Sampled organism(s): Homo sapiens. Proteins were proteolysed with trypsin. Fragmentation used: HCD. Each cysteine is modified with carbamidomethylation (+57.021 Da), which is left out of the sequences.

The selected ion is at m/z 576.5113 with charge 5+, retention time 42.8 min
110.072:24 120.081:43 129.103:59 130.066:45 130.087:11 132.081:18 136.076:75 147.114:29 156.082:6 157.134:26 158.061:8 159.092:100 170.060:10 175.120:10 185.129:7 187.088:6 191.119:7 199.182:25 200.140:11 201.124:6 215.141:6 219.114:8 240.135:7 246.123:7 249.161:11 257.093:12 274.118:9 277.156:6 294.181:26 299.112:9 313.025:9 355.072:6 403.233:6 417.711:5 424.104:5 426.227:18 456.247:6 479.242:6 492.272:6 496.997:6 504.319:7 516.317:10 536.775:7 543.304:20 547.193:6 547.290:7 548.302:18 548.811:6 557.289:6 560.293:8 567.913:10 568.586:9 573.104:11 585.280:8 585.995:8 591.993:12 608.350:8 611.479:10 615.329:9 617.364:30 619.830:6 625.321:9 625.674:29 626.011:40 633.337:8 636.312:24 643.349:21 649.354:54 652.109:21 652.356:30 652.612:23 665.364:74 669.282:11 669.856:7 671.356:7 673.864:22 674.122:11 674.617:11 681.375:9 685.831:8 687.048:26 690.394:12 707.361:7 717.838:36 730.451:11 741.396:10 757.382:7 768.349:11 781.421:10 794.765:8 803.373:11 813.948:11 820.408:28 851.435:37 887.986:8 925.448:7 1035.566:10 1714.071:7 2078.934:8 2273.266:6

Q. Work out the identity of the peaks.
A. 110.07 = immonium H, 120.08 = immonium F, 129.10 = y1-H2O+, 130.09 = y1-NH3+, 136.08 = immonium Y, 147.11 = y1+, 157.13 = internal LA-CO, 159.09 = immonium W, 185.13 = internal LA, 246.12 = a2+, 274.12 = b2+, 277.16 = y2-NH3+, 294.18 = y2+, 417.71 = y7-NH3++, 426.23 = y7++, 547.29 = internal PKGTY, 573.10 = p-NH3^5, 591.99 = y15+++, 608.35 = y5+, 615.33 = b16+++, 625.67 = y16+++, 626.01 = y16+++ 13C, 649.35 = y17+++, 665.36 = y6+, 687.05 = y18+++, 741.40 = y19+++, 803.37 = b7-NH3+, 813.95 = y14++, 820.41 = b7+, 851.44 = y7+, 1035.57 = y9+

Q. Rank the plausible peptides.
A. WSPKGTYLATFHQRGIALWGGEKFK
Match probability: 0.99
Runners-up: none in contention